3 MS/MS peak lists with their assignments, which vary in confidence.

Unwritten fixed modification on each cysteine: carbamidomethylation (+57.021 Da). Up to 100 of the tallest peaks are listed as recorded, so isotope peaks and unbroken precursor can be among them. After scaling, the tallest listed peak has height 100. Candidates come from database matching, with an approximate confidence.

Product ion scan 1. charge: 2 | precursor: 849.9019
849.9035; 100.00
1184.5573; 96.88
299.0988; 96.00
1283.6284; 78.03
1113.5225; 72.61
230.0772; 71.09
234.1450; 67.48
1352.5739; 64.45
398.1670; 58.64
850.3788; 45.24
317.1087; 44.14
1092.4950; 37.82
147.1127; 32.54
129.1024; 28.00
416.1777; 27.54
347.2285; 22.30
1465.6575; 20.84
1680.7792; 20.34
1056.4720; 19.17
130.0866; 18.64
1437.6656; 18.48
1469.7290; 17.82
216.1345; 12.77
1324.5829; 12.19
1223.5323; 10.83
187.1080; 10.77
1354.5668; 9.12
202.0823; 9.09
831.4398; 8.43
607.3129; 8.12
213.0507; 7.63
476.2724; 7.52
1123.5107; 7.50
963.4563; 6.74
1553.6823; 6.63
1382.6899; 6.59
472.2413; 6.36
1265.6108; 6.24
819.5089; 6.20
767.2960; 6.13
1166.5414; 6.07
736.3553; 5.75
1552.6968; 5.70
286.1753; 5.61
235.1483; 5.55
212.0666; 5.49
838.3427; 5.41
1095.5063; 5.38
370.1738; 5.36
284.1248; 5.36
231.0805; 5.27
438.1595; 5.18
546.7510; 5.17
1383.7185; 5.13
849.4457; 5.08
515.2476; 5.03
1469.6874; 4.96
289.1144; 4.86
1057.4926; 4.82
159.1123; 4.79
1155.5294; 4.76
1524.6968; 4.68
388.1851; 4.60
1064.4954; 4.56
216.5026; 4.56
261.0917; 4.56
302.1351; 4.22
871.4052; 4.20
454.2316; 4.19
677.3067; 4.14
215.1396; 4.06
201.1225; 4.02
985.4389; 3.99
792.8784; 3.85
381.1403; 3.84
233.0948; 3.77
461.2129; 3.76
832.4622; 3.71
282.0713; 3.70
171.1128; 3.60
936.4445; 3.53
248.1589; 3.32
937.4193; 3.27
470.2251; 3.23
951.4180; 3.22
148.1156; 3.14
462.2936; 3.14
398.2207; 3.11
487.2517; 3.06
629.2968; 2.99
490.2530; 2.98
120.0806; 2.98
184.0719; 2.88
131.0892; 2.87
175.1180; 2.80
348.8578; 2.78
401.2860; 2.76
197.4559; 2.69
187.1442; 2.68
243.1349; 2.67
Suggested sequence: unidentified

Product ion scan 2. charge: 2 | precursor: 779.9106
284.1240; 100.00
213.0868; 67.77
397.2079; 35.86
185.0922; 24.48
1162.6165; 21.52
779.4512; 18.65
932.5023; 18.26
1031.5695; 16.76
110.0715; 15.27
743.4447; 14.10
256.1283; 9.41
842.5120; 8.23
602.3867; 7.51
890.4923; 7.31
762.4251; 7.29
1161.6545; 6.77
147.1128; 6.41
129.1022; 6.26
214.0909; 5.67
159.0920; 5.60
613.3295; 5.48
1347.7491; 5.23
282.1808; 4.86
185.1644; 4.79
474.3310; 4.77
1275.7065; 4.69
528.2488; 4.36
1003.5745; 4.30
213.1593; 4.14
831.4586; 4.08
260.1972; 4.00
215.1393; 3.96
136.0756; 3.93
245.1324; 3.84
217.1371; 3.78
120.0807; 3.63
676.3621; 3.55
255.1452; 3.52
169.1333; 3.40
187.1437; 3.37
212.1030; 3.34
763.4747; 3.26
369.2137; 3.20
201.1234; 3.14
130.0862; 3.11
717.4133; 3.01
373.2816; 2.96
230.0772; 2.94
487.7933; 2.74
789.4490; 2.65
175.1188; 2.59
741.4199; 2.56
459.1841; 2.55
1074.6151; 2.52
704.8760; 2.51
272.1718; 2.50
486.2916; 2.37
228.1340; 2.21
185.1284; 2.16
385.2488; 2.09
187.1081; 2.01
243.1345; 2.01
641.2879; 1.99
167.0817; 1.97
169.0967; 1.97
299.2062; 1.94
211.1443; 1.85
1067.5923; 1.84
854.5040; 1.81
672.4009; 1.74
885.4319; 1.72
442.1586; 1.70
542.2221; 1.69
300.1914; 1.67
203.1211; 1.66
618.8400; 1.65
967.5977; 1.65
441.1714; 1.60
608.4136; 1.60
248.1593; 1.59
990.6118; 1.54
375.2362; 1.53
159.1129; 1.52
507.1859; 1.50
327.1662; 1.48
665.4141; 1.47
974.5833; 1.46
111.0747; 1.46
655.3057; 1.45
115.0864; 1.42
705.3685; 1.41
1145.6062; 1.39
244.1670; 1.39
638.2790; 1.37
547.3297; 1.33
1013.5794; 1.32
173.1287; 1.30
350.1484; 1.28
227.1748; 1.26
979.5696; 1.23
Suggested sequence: [+26.0157]-DAALMVTNDGATILK [0.90]
Explained peaks: 284.12 (b3), 213.09 (b2), 397.21 (b4), 185.09 (a2), 1162.62 (y11), 932.50 (y9), 1031.57 (y10), 256.13 (a3), 602.39 (y6), 147.11 (y1), 129.10 (y1-H2O), 214.09 (b2+i), 474.33 (y4), 1275.71 (y12), 528.25 (b5), 831.46 (y8), 260.20 (y2), 215.14 (internal TI), 245.13 (internal LM), 217.14 (internal LM-CO), 187.14 (internal TI-CO), 369.21 (a4), 201.12 (internal VT), 130.09 (y1-NH3), 717.41 (y7), 373.28 (y3), 230.08 (internal ND), 185.13 (internal AL), 173.13 (internal VT-CO), 227.17 (internal IL)

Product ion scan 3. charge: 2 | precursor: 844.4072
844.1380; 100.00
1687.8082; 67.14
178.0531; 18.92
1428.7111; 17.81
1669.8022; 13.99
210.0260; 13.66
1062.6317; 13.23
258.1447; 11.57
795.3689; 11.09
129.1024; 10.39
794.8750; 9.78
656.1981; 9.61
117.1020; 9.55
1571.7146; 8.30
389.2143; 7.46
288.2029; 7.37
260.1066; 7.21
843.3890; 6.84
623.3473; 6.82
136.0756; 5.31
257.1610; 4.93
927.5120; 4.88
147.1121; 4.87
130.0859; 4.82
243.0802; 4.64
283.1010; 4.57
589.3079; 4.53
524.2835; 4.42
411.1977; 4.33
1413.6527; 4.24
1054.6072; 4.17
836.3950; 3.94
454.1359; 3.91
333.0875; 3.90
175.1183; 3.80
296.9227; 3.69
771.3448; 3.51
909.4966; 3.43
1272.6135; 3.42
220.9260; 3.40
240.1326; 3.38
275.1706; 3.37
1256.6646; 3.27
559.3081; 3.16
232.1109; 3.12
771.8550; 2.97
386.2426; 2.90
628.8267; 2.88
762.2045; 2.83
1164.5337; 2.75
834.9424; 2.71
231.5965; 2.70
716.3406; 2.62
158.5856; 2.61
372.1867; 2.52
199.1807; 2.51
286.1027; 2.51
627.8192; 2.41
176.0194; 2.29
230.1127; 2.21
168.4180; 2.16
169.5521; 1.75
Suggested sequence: none found

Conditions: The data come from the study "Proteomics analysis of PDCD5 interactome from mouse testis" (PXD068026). Sample: Mus musculus. The study identifies proteins that interact with PDCD5 in mouse testis. PDCD5 was immunoprecipitated from wild type mouse testis and the co-purified proteins were identified by LC-MS/MS. Experimental condition: material: testis; genotype: wild type; extract: PDCD5 immunoprecipitate. Digestion enzyme: trypsin. Instrument used: Q Exactive Plus. These are deconvoluted peaks, so an ion of higher charge, the precursor included, can appear at its 1+ m/z.